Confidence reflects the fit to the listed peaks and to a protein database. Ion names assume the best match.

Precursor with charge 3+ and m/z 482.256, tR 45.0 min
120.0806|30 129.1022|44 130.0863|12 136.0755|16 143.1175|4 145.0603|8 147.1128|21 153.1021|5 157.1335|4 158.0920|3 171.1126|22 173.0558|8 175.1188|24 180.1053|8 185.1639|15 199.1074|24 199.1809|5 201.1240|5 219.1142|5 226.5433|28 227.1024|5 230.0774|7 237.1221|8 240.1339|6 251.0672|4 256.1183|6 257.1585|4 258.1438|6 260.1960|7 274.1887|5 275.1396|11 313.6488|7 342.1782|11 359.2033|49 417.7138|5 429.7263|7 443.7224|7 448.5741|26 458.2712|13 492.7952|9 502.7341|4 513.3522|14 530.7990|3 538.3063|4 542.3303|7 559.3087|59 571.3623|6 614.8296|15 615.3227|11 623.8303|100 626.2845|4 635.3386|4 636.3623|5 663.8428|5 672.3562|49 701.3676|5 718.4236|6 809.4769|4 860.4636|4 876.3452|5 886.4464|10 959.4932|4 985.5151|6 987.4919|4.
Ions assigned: 120.0806 Imm-F | 158.0920 y1-NH3 | 171.1126 a2 | 175.1188 y1 | 180.1053 y3^2 | 199.1074 b2 | 227.1024 int(PE) | 342.1782 y3-NH3 | 359.2033 y3 | 448.5741 y12^3 | 458.2712 y4 | 530.7990 y9^2 | 559.3087 y10^2 | 614.8296 y11-H2O^2 | 615.3227 y11-NH3^2 | 623.8303 y11^2 | 626.2845 int(PEGARD) | 663.8428 y12-NH3^2 | 672.3562 y12^2 | 718.4236 y6 | 959.4932 a9 | 987.4919 b9
Top hit: TPEGARDFLVPSR (near certain, 99%)
Mods: none; Molecular formula: C63H101N19O20; Calculated mass: 1443.7470 Da; Bond coverage: 8 of 12; From protein: Aspartate--tRNA ligase (aspS, H9UEJ4); Residues: 168-180; Residues the ladder does not order: A5-D7, F8-L9, P11-S12

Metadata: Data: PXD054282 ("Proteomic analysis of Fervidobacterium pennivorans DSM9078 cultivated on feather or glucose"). The sample is from Fervidobacterium pennivorans DSM 9078. Sample conditions: strain: DSM 9078; genome: CP003260. Proteins were proteolysed with trypsin. The mass spectrometer was Orbitrap Exploris 480.